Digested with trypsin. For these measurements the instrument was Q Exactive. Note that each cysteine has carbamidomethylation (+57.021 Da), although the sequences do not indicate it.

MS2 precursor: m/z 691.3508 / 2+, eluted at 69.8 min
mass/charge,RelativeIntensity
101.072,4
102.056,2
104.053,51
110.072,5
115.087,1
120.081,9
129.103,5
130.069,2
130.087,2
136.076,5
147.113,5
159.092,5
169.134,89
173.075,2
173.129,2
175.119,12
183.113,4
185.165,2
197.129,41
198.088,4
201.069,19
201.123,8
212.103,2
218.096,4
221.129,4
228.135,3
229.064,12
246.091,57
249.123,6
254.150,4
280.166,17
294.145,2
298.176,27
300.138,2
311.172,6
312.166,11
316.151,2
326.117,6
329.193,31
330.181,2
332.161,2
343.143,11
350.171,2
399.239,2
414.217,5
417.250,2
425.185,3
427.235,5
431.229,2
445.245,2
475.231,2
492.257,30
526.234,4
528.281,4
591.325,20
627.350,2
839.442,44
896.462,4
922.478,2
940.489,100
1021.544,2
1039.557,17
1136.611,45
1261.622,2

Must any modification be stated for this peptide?
No modifications to list.

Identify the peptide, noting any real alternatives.
MNPVTFTVYPGR (confident)

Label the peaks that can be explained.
[(940.489, "y8"), (169.134, "int PV-CO"), (246.091, "b2"), (104.053, "imm. M"), (1136.611, "y10"), (839.442, "y7"), (197.129, "int PV"), (329.193, "y3"), (492.257, "y4"), (298.176, "int PVT"), (591.325, "y5"), (280.166, "int PVT-H2O"), (1039.557, "y9"), (175.119, "y1"), (229.064, "b2-NH3"), (312.166, "y3-NH3"), (343.143, "b3"), (120.081, "imm. F"), (201.123, "int VT"), (311.172, "int NPV"), (249.123, "int TF"), (326.117, "b3-NH3"), (136.076, "imm. Y"), (218.096, "a2"), (526.234, "b5-NH3"), (221.129, "int TF-CO"), (183.113, "int VT-H2O"), (425.185, "b4-NH3"), (173.129, "int VT-CO"), (350.171, "int TFT"), (212.103, "int NP"), (475.231, "y4-NH3"), (332.161, "int TFT-H2O"), (922.478, "y8-H2O"), (445.245, "int PVTF"), (1021.544, "y9-H2O")]